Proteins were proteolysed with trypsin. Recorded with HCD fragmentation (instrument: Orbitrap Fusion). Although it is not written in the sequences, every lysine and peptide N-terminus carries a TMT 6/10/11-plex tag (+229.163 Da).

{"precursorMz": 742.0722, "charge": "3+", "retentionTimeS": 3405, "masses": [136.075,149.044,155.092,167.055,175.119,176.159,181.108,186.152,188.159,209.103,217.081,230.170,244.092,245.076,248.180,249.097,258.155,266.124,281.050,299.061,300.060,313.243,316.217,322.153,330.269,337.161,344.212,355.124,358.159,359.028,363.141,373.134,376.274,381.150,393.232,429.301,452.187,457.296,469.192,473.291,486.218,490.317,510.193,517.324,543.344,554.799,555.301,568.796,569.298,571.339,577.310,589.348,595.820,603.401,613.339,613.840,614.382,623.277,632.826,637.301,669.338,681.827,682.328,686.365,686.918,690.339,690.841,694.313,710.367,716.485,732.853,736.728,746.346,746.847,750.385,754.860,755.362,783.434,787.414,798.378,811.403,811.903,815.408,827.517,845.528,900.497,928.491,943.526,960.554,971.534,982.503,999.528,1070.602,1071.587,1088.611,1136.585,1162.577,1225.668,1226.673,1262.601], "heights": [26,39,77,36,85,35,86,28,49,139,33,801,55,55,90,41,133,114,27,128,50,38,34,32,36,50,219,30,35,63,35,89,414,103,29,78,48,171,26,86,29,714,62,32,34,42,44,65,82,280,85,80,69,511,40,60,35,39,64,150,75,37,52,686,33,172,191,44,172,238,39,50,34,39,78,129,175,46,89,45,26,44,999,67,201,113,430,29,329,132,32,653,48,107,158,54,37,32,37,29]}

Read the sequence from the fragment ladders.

Converting the precursor at m/z 742.0722 (3+) to neutral mass gives 2223.195 Da.

y ions read from the C-terminal end; the starting point is water plus a proton (19.018):
y1 376.274: +357.256 = K(+229.16)
y2 490.317: +114.043 = N
y3 603.401: +113.084 = L/I
y4 716.485: +113.084 = L/I
y5 845.528: +129.043 = E
y6 960.554: +115.026 = D
y7 1088.611: +128.057 = Q
y8 1225.668: +137.057 = H
Subtracting the last y ion from MH+: 998.53 = a stretch that the mass alone does not identify

Take a proton (1.007) as the start and read the b series from the N-terminus:
b1 344.212: +343.205 = N with the terminal +229.16
b2 457.296: +113.084 = L/I
b3 571.339: +114.043 = N
b4 686.365: +115.026 = D
b5 815.408: +129.043 = E
b6 928.491: +113.083 = L/I
b7 999.528: +71.037 = A
b8 1136.585: +137.057 = H

The peptide that matches is NLNDEIAHQDELINK, with a calculated mass of 2223.190 Da. These steps cannot tell L from I.

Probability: 99%
Annotated peaks: 181.108 = AH-CO internal, 209.103 = AH internal, 217.081 = DE-CO internal, 230.170 = whole tag, 244.092 = QD internal, 245.076 = DE internal, 266.124 = HQ internal, 316.217 = a1, 337.161 = AHQ internal, 344.212 = b1, 355.124 = QDE-H2O internal, 358.159 = DEI internal, 373.134 = QDE internal, 376.274 = y1, 381.150 = HQD internal, 429.301 = a2, 452.187 = AHQD internal, 457.296 = b2, 473.291 = y2-NH3, 486.218 = QDEL internal, 490.317 = y2, 510.193 = HQDE internal, 543.344 = a3, 568.796 = b8++, 569.298 = b8++ 13C, 571.339 = b3, 603.401 = y3, 613.339 = y8++, 613.840 = y8++ 13C, 632.826 = b9++, 669.338 = b4-NH3, 681.827 = b10-NH3++, 682.328 = b10-NH3++ 13C, 686.365 = b4, 690.339 = b10++, 690.841 = b10++ 13C, 716.485 = y4, 746.346 = b11-NH3++, 746.847 = b11-NH3++ 13C, 754.860 = b11++, 755.362 = b11++ 13C, 787.414 = a5, 798.378 = b5-NH3, 811.403 = b12++, 811.903 = b12++ 13C, 815.408 = b5, 827.517 = y5-H2O, 845.528 = y5, 900.497 = a6, 928.491 = b6, 943.526 = y6-NH3, 960.554 = y6, 971.534 = a7, 982.503 = b7-NH3, 999.528 = b7, 1070.602 = y7-H2O, 1071.587 = y7-NH3, 1088.611 = y7, 1136.585 = b8, 1225.668 = y8, 1226.673 = y8 13C